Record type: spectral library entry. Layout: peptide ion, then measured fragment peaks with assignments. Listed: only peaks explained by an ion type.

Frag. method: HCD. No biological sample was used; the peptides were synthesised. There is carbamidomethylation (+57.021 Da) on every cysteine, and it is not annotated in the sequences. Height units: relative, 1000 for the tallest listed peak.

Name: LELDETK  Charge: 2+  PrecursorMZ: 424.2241
BEGIN PEAKS
129.103, 26 (y1-H2O)
147.113, 21 (y1)
215.139, 446 (a2)
243.134, 542 (b2)
248.161, 101 (y2)
356.218, 17 (b3)
358.161, 14 (int. ELD)
359.196, 17 (y3-H2O)
377.204, 30 (y3)
415.218, 42 (p-H2O++)
459.206, 12 (int. LDET)
492.230, 116 (y4)
587.304, 13 (y5-H2O)
605.314, 1000 (y5)
716.347, 41 (y6-H2O)
734.357, 323 (y6)
END PEAKS
Reliability: very strong, 99%